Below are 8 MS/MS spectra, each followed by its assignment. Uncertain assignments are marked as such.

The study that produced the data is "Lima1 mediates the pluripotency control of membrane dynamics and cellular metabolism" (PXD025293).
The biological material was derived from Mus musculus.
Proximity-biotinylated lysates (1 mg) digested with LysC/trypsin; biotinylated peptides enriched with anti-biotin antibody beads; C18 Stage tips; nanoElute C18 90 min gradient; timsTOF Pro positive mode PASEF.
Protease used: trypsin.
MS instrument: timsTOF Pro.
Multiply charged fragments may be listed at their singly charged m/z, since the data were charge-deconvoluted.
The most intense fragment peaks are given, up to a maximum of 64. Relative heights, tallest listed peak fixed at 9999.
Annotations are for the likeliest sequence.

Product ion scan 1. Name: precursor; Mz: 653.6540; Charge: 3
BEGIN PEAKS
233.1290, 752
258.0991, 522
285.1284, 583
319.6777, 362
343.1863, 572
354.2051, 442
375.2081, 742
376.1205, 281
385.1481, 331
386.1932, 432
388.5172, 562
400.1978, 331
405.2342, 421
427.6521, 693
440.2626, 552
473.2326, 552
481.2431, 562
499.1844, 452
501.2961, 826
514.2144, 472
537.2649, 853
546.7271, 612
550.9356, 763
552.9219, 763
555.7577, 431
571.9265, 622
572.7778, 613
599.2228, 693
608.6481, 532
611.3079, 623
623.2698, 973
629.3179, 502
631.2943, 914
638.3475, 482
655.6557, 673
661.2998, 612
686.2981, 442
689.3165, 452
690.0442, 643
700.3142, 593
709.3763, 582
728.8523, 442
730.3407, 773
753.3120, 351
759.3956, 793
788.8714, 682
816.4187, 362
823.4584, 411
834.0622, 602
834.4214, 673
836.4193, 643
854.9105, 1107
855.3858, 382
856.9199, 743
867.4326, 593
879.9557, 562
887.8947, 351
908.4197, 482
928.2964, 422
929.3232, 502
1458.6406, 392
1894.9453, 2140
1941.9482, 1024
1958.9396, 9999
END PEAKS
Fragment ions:
  440.26 y_4
  661.30 y_11^2+
  1458.64 y_12
  854.91 y_14^2+
  501.30 b_4
  638.35 b_5
  319.68 b_5^2+
  473.23 b_7^2+
  537.26 b_8^2+
  572.78 b_9^2+
  629.32 b_10^2+
  1958.94 prec
Candidate: HLLHHC(+57.02)FQALM(+15.99)DHGVK
Assignment confidence: 0.90
Precursor error: -0.1 ppm
Neutral mass: 1957.940 Da

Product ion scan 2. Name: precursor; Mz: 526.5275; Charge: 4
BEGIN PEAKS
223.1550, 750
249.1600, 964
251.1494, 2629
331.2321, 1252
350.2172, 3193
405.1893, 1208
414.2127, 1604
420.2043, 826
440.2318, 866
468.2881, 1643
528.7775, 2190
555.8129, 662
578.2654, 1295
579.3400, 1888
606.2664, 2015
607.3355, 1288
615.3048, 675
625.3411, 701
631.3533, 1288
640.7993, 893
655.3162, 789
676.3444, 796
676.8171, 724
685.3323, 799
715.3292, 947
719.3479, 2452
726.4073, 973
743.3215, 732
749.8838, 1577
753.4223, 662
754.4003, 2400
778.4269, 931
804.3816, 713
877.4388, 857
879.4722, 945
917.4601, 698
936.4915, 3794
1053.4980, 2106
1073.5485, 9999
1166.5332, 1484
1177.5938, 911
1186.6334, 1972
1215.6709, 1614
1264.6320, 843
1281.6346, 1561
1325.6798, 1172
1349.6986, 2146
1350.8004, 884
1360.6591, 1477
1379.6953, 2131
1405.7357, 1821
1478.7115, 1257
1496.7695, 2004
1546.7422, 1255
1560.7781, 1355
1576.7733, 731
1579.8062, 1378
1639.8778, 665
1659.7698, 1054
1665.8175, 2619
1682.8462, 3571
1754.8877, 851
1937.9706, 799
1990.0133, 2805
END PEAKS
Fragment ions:
  331.23 y_3
  468.29 y_4
  631.35 y_5
  778.43 y_6
  879.47 y_7
  440.23 y_7^2+
  936.49 y_8
  1073.55 y_9
  1186.63 y_10
  1349.70 y_11
  1496.77 y_12
  1682.85 y_13
  877.44 y_14^2+
  1990.01 y_16
  251.15 b_2
  350.22 b_3
  607.34 b_5
  754.40 b_6
  917.46 b_7
  1325.68 b_11
  1665.82 y_13-NH3
  223.16 a_2
  579.34 a_5
  726.41 a_6
  405.19 AWF internal
  414.21 YIH internal
Candidate: LHVAWFYIHGTFYHLAK
Assignment confidence: 0.99
Precursor error: -3.9 ppm
Neutral mass: 2102.081 Da

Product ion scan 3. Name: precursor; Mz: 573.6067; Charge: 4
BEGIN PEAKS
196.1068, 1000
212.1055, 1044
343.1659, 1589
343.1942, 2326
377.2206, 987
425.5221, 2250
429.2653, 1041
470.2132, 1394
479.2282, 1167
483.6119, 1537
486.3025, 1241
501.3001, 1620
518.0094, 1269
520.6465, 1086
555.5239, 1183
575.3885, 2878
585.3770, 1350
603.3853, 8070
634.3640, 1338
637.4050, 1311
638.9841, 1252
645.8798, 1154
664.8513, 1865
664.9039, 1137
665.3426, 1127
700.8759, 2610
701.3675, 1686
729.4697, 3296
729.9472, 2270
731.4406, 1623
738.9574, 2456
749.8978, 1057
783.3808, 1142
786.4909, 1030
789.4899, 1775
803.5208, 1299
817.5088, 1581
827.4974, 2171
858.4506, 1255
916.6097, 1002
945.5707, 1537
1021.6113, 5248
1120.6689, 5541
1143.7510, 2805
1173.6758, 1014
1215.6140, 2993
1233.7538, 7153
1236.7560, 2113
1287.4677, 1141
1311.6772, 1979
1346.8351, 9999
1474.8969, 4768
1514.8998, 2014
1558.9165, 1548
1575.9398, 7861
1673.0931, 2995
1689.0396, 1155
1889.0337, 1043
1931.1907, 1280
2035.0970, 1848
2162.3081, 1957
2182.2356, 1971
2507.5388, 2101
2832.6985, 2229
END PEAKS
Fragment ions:
  1021.61 y_8
  1120.67 y_9
  1233.75 y_10
  1346.84 y_11
  1474.90 y_12
  1575.94 y_13
  1689.04 y_14
  603.39 b_5
  817.51 b_7
  945.57 b_8
  1558.92 y_13-NH3
  585.38 b_5-H2O
  575.39 a_5
  343.19 ITQ internal
Candidate: LTKFLITQILVALRHLHFK
Assignment confidence: 0.45
Other candidates: ITKFLITQILVALRHLHFK (0.45)
I/L variants: identical fragment masses.
Neutral mass: 2290.398 Da

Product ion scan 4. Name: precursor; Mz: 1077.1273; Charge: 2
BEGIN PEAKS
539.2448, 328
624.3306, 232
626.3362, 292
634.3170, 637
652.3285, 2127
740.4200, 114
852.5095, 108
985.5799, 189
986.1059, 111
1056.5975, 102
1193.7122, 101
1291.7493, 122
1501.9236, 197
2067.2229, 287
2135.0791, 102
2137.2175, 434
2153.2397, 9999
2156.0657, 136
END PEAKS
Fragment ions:
  626.34 y_5
  852.51 y_7
  1501.92 y_13
  539.24 b_5
  652.33 b_6
  634.32 b_6-H2O
  1056.60 b_10-H2O
  624.33 a_6
  2153.24 prec
Candidate: SPPEQLPIVLQVLLSQVHR
Assignment confidence: 0.60
Neutral mass: 2152.240 Da

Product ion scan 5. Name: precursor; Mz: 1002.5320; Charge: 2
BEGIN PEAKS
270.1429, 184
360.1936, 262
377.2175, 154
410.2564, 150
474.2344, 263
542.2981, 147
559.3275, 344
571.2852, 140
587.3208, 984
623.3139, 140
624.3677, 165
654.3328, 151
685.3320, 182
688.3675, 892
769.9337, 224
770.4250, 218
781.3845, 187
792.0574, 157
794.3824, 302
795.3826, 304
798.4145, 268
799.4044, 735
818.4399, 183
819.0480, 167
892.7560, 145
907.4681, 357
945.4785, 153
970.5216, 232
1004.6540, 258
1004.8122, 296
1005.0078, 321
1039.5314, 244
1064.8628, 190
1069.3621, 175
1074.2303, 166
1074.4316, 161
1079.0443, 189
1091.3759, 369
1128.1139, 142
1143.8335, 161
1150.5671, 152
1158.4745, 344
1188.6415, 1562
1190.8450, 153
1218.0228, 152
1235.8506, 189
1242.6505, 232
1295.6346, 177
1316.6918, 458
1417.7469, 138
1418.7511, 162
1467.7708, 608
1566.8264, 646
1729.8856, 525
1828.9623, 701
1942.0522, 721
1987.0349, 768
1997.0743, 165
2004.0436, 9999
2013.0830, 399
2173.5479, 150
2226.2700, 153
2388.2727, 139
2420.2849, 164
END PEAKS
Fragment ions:
  794.38 y_7
  907.47 y_8
  1188.64 y_11
  1316.69 y_12
  1417.75 y_13
  360.19 b_3
  474.23 b_4
  587.32 b_5
  688.37 b_6
  624.37 b_6-CH4SO
  798.41 b_7-H2O
  799.40 b_7-NH3
  559.33 a_5
  795.38 y_7 13C
  1418.75 y_13 13C
Candidate: LM(+15.99)VNLTQPALLC(+57.02)FGSVPK
Assignment confidence: 0.90
Precursor error: -4.5 ppm
Neutral mass: 2003.049 Da

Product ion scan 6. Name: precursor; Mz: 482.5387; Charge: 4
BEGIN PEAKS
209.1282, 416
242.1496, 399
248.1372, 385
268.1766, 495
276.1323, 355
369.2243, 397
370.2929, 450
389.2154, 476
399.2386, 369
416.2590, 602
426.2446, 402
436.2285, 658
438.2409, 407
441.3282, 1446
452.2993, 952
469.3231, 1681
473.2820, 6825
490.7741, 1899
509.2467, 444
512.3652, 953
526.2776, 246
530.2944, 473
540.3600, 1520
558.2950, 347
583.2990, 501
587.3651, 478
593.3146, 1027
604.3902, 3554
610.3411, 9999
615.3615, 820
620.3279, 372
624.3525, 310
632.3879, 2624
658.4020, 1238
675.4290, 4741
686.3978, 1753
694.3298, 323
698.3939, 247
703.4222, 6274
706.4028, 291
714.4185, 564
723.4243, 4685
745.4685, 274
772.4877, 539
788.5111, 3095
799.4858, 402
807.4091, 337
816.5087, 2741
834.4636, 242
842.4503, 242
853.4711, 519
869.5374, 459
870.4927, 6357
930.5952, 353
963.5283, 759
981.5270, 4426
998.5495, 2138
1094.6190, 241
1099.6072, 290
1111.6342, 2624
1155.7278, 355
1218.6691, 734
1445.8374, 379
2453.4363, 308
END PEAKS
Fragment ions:
  416.26 y_3
  473.28 y_4
  610.34 y_5
  723.42 y_6
  870.49 y_7
  998.55 y_8
  1111.63 y_9
  469.32 b_4
  632.39 b_5
  703.42 b_6
  816.51 b_7
  399.24 y_3-NH3
  593.31 y_5-NH3
  706.40 y_6-NH3
  853.47 y_7-NH3
  981.53 y_8-NH3
  268.18 b_2-NH3
  452.30 b_4-NH3
  615.36 b_5-NH3
  686.40 b_6-NH3
  799.49 b_7-NH3
  370.29 a_3
  441.33 a_4
  604.39 a_5
  675.43 a_6
  788.51 a_7
  242.15 IQ internal
  248.14 QF-CO internal
  276.13 QF internal
  389.22 IQF internal
  436.23 LHGQ internal
  526.28 QFLH internal
Candidate: KRLAYAIIQFLHGQLR
Assignment confidence: 0.99
Precursor error: -3.0 ppm
Neutral mass: 1926.126 Da

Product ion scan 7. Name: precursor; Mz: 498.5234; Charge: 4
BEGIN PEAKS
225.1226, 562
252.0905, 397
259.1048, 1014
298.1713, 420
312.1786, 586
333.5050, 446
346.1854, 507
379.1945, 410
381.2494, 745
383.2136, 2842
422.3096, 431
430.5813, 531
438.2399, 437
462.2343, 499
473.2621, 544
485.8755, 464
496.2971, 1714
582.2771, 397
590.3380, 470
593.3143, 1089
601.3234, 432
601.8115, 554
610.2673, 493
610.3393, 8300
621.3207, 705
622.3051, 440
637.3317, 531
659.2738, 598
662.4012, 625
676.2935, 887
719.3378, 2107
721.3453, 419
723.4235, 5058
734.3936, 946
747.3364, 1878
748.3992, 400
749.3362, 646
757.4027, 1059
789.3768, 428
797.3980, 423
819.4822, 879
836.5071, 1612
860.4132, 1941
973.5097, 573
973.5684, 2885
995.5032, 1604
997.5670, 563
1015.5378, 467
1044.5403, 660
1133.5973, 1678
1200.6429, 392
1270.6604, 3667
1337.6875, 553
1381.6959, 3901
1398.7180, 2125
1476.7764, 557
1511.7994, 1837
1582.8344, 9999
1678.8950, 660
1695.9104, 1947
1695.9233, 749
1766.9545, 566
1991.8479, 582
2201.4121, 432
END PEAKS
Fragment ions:
  312.18 y_2
  383.21 y_3
  496.30 y_4
  610.34 y_5
  723.42 y_6
  836.51 y_7
  973.57 y_8
  1133.60 y_9
  1270.66 y_10
  1398.72 y_11
  1511.80 y_12
  1582.83 y_13
  1695.92 y_14
  1766.95 y_15
  225.12 b_2
  748.40 b_13^2+
  593.31 y_5-NH3
  819.48 y_7-NH3
  1381.70 y_11-NH3
  1678.90 y_14-NH3
Candidate: (-17.03)-QIALALQHC(+57.02)HLLNIAHR
Assignment confidence: 0.99
Precursor error: -1.9 ppm
Neutral mass: 1990.064 Da

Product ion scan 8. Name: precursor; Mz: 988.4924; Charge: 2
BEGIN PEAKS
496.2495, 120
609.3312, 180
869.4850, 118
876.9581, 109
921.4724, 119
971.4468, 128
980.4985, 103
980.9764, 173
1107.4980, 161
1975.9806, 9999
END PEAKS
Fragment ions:
  1107.50 y_11
  496.25 b_5
  609.33 b_6
  869.49 b_8
  1975.98 prec
Candidate: HSASLIFLHGSGHSGQGQR
Assignment confidence: 0.60
Neutral mass: 1974.970 Da